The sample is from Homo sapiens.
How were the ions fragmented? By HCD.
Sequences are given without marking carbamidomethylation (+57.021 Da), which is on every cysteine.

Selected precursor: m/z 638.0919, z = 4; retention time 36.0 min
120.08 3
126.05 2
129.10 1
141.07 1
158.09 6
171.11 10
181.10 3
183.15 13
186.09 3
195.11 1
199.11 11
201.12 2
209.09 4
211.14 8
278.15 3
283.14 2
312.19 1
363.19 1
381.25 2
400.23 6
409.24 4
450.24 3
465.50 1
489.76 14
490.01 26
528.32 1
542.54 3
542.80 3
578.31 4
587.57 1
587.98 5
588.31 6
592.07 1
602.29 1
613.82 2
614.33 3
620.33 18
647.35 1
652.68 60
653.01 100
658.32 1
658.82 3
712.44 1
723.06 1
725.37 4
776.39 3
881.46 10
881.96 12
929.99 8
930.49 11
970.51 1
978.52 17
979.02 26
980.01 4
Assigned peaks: y3 at 400.23 | y4 at 528.32 | y6 at 712.44 | y10^2 at 578.31 | y11^2 at 613.82 | y14^2 at 776.39 | y16^2 at 881.46 | y16^3 at 587.98 | y17^2 at 929.99 | y17^3 at 620.33 | y18^2 at 978.52 | y18^3 at 652.68 | b2 at 186.09 | b3 at 283.14 | a2 at 158.09 | TPI internal at 312.19 | PTPI internal at 409.24 | y16^3 M+1 at 588.31 | y11^2 M+1 at 614.33 | y18^3 M+1 at 653.01 | y16^2 M+1 at 881.96 | y17^2 M+1 at 930.49 | y18^2 M+1 at 979.02
Shortlist: {"NAPTPIPPPITSHAGQEEALKPQR": "fairly high, 90%"}
Mods: none
Backbone bonds with an ion: 11 of 23
Protein match: Uncharacterized protein C8orf74 (C8orf74, Q6P047)
Position in protein: 260-283
Neutral mass: 2548.338 Da